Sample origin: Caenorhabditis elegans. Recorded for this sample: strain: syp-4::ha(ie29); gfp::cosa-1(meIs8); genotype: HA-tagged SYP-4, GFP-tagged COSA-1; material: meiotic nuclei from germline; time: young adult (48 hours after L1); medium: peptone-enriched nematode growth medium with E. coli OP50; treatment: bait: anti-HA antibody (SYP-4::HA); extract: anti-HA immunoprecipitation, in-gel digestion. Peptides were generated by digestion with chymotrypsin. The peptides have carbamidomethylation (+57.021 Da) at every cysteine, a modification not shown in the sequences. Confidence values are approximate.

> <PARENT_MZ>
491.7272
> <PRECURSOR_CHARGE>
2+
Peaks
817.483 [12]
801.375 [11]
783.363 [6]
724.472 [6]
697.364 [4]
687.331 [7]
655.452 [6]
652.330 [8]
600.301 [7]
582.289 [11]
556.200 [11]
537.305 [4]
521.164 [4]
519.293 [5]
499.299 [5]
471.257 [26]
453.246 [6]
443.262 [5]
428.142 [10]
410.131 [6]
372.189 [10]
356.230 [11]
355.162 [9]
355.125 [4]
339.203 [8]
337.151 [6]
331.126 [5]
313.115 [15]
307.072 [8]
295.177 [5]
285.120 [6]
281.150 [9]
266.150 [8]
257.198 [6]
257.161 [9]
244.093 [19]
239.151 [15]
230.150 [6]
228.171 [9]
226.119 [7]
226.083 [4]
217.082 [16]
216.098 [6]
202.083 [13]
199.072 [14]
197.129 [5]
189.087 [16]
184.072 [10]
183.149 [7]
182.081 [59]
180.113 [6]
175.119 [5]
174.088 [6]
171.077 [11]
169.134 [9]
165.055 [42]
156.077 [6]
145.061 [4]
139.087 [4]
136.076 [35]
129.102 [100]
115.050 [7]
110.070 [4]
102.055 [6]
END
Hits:
  GGSEDQKVY (99%)
Calculated mass: 981.4403 Da
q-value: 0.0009
Protein: Probable splicing factor, arginine/serine-rich 3 (rsp-3, Q9NEW6)
Taxon: Caenorhabditis elegans
Precursor neutral mass: 981.440 Da
Specificity: one end was not made by the enzyme
Residues whose order the peaks leave open: Q6-K7
Ions assigned:
| m/z | ion |
|---|---|
| 182.08 | y1 |
| 281.15 | y2 |
| 537.31 | y4 |
| 652.33 | y5 |
| 115.05 | b2 |
| 202.08 | b3 |
| 331.13 | b4 |
| 801.38 | b8 |
| 519.29 | y4-H2O |
| 184.07 | b3-H2O |
| 313.12 | b4-H2O |
| 428.14 | b5-H2O |
| 556.20 | b6-H2O |
| 783.36 | b8-H2O |
| 174.09 | a3 |
| 356.23 | int QKV |
| 372.19 | int DQK |
| 471.26 | int DQKV |
| 102.06 | immonium E |
| 136.08 | immonium Y |